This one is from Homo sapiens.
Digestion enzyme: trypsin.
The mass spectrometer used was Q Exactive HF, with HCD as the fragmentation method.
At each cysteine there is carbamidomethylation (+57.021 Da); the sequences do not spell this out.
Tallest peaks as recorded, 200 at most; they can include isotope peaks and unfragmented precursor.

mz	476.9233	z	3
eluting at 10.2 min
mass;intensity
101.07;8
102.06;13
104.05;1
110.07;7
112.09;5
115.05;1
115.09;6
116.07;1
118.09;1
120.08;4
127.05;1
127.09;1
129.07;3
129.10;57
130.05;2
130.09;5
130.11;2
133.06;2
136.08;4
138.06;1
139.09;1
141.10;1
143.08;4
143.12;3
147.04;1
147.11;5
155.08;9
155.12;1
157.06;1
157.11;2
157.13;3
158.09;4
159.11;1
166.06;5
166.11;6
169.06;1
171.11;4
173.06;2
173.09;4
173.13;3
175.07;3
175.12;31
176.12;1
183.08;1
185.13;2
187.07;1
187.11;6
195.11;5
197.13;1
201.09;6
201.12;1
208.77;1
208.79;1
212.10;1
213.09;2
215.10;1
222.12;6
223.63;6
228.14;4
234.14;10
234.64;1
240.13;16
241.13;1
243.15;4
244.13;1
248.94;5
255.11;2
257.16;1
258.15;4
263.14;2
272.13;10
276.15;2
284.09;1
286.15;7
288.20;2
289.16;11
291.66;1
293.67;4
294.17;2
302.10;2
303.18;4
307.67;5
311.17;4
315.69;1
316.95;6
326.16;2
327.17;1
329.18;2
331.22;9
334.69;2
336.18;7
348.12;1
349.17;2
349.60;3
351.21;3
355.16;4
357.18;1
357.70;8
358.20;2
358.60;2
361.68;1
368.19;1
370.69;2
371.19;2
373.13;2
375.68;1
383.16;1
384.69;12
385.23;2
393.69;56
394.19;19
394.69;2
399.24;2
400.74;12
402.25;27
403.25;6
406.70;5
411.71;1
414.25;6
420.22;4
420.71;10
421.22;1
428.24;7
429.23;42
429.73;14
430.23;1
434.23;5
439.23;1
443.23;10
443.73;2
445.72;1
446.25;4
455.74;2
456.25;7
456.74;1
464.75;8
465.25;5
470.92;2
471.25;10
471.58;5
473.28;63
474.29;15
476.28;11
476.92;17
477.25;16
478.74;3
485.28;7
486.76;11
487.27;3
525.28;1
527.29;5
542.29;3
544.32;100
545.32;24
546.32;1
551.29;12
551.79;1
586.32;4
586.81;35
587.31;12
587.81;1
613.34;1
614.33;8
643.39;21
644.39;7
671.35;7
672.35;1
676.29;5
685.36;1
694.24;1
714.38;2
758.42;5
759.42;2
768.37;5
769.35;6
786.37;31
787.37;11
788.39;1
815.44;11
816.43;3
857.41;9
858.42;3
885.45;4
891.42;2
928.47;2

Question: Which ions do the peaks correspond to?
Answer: 175.12 y1 | 289.16 y2 | 402.25 y3 | 473.28 y4 | 544.32 y5 | 643.39 y6 | 758.42 y7 | 815.44 y8 | 286.15 b2 | 414.25 b3 | 485.28 b4 | 243.15 b4++ | 614.33 b5 | 307.67 b5++ | 671.35 b6 | 336.18 b6++ | 786.37 b7 | 393.69 b7++ | 885.45 b8 | 443.23 b8++ | 478.74 b9++ | 157.11 y1-H2O | 158.09 y1-NH3 | 272.13 y2-NH3 | 527.29 y5-NH3 | 234.14 b4-H2O++ | 768.37 b7-H2O | 769.35 b7-NH3 | 384.69 b7-H2O++ | 470.92 p-H2O+++ | 471.25 p-NH3+++ | 476.92 p+++ | 115.09 internal AA-CO | 143.08 internal AA | 143.12 internal VA-CO | 157.13 internal AL-CO | 171.11 internal VA | 173.06 internal GD | 173.09 internal AE-CO | 183.08 internal AE-H2O | 185.13 internal AL | 187.11 internal DV-CO | 201.09 internal AE | 215.10 internal DV | 228.14 internal LN | 240.13 internal EK-H2O | 258.15 internal EK | 284.09 internal EGD-H2O | 302.10 internal EGD | 311.17 internal EKA-H2O | 329.18 internal EKA | 357.18 internal DVAA | 102.06 imm E | 112.09 imm R-NH3 | 176.12 y1 isotope | 394.19 b7++ isotope | 394.69 b7++ 2nd isotope | 403.25 y3 isotope | 443.73 b8++ isotope | 471.58 p-NH3+++ isotope | 474.29 y4 isotope | 545.32 y5 isotope | 546.32 y5 2nd isotope | 644.39 y6 isotope | 672.35 b6 isotope | 759.42 y7 isotope | 787.37 b7 isotope

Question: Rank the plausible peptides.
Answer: REKAEGDVAALNR (secure, 99%)

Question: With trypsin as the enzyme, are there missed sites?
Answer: Yes; the enzyme missed 2, after R1 and K3.

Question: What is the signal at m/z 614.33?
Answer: The ion at m/z 614.33 is b5, corresponding to the first 5 residues (REKAE), charge 1+.